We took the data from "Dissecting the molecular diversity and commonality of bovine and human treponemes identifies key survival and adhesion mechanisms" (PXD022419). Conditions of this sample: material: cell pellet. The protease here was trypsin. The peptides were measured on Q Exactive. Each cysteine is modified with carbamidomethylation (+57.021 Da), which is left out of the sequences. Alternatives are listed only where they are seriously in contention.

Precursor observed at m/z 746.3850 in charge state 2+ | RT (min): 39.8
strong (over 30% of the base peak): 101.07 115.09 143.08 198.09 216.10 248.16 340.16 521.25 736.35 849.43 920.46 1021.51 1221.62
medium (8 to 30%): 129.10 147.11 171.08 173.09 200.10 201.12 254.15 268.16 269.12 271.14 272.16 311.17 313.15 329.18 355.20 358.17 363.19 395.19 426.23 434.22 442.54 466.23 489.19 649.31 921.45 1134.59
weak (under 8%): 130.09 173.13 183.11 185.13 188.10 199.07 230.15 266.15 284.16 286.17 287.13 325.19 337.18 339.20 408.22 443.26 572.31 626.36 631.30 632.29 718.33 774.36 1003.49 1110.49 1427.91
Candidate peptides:
- AAQSLTALSQSADTK (99%)
Modifications: none
Chemical formula: C61H106N18O25
Calculated mass: 1490.7577 Da
Share of listed intensity explained: 76%
Bonds covered: 13 of 14
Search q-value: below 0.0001
Protein match: Uncharacterized protein (HMPREF9195_00429, A0AA87NTM1)
Protein positions: 352-366
Measured neutral mass: 1490.755 Da
Assignments: a2 at 115.09 | y1-H2O at 129.10 | y1-NH3 at 130.09 | b2 at 143.08 | y1 at 147.11 | internal TA at 173.09 | internal SL-CO at 173.13 | internal SL-H2O at 183.11 | internal AL at 185.13 | internal QS-CO at 188.10 | internal QS-H2O at 198.09 | internal AQ at 200.10 | internal SL at 201.12 | internal QS at 216.10 | y2-H2O at 230.15 | y2 at 248.16 | internal ALS-H2O at 254.15 | internal LTA-H2O at 268.16 | internal AQS-H2O at 269.12 | b3 at 271.14 | internal ALS at 272.16 | internal LTA at 286.17 | internal AQS at 287.13 | internal QSL-H2O at 311.17 | internal QSL at 329.18 | b4-H2O at 340.16 | b4 at 358.17 | y3 at 363.19 | y4 at 434.22 | y5 at 521.25 | b6 at 572.31 | y6-H2O at 631.30 | y6-NH3 at 632.29 | y6 at 649.31 | y7-H2O at 718.33 | y7 at 736.35 | y8 at 849.43 | y9 at 920.46 | y10-H2O at 1003.49 | y10 at 1021.51 | y11 at 1134.59 | y12 at 1221.62